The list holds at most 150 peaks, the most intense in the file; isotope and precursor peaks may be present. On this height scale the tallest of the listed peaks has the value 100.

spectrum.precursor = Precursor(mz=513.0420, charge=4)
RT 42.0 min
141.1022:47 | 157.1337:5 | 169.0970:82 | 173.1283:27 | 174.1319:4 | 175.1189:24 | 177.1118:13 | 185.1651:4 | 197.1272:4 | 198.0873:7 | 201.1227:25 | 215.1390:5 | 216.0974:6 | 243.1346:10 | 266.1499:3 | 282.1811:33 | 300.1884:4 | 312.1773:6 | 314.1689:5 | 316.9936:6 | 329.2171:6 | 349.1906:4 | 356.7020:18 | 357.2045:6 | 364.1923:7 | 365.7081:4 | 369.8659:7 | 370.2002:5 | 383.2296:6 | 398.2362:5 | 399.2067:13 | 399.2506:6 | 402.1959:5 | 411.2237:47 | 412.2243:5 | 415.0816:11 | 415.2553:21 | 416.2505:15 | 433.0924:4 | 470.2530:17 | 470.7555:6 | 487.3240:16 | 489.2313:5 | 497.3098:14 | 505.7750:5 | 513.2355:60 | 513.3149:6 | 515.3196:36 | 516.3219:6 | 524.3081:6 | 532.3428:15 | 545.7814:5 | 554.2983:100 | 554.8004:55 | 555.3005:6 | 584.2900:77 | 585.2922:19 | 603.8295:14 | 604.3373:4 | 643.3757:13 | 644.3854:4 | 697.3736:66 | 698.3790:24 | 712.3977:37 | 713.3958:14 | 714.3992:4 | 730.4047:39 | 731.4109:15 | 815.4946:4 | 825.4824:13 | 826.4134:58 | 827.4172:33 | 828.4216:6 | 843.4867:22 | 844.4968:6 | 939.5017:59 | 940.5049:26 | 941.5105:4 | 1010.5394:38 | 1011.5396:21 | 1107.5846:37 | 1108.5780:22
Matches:
1. KISSVQSIVPALEIANSHR [very high]
Mods: none
Precursor error: +0.5 ppm
Bonds covered: 15 of 18
Measured neutral mass: 2048.139 Da
Order not shown by the fragments: K1-S3, A15-N16
Peak identities: 554.2983 y10^2; 169.0970 internal-PA; 584.2900 y5; 697.3736 y6; 939.5017 y8; 826.4134 y7; 554.8004 y10^2 13C; 411.2237 internal-PALE; 141.1022 internal-PA-28; 730.4047 b7; 1010.5394 y9; 1107.5846 y10; 712.3977 b7-18; 515.3196 b5; 282.1811 internal-PAL; 827.4172 y7 13C; 173.1283 internal-IS-28; 940.5049 y8 13C; 201.1227 internal-IS; 698.3790 y6 13C; 175.1189 y1; 843.4867 b8; 1011.5396 y9 13C; 585.2922 y5 13C; 356.7020 b7-18^2; 470.2530 y8^2; 487.3240 a5; 731.4109 b7 13C; 416.2505 b4; 713.3958 b7-18 13C; 603.8295 y11^2; 497.3098 b5-18; 399.2067 y3; 643.3757 b6; 825.4824 b8-18; 243.1346 internal-LE; 369.8659 y10^3; 198.0873 internal-QS-18; 844.4968 b8 13C; 524.3081 internal-PALEI; 216.0974 internal-QS; 470.7555 y8^2 13C; 312.1773 y2; 828.4216 y7 13C2; 357.2045 b7-18^2 13C; 516.3219 b5 13C; 555.3005 y10^2 13C2; 329.2171 b3; 215.1390 internal-LE-28; 370.2002 y10^3 13C; 402.1959 internal-SSVQ; 545.7814 y10-17^2; 412.2243 internal-PALE 13C; 505.7750 y9^2; 314.1689 internal-ALE; 398.2362 b4-18; 197.1272 internal-VP; 941.5105 y8 13C2; 174.1319 internal-IS-28 13C; 714.3992 b7-18 13C2; 815.4946 a8; 349.1906 y6^2; 365.7081 b7^2

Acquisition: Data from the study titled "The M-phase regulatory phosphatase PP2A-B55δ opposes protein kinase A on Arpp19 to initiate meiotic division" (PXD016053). Sample: Xenopus laevis. The study asks which phosphatase dephosphorylates Arpp19 at serine 109 to release Xenopus oocytes from prophase arrest in response to progesterone, and identifies PP2A-B55δ. Proteomic analysis by LC-MS/MS was used in support of this work. Protein cleavage by trypsin. Instrument for these spectra: Q Exactive Plus.